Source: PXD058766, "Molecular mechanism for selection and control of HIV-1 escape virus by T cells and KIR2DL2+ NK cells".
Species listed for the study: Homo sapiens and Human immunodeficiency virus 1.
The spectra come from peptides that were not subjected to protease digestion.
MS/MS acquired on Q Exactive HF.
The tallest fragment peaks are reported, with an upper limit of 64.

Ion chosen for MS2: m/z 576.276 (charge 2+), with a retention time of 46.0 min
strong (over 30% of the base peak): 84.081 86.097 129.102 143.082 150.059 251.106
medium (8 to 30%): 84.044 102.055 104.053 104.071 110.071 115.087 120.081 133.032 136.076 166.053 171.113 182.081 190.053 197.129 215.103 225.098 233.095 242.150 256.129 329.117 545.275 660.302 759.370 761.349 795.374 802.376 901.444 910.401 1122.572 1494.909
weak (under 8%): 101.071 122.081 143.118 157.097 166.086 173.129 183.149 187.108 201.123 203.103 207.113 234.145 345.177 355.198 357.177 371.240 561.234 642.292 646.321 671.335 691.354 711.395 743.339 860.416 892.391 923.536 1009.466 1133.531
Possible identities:
  AAVDGKEMVTM, 0.99
Modifications: none
Molecular formula: C47H82N12O17S2
Calculated monoisotopic mass: 1150.5362 Da
Explained intensity: 47%
Backbone bonds with an ion: 7 of 10
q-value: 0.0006
Protein match: ATP-dependent zinc metalloprotease YME1L1 (YME1L1, Q96TA2)
Observed mass: 1150.537 Da
Peaks accounted for: [(150.059, "y1"), (251.106, "y2"), (795.374, "y7"), (910.401, "y8"), (1009.466, "y9"), (143.082, "b2"), (242.150, "b3"), (357.177, "b4"), (671.335, "b7"), (802.376, "b8"), (901.444, "b9"), (233.095, "y2-H2O"), (892.391, "y8-H2O"), (115.087, "a2"), (84.044, "E-H2O immonium"), (84.081, "K-NH3 immonium"), (102.055, "E immonium"), (104.053, "M immonium")]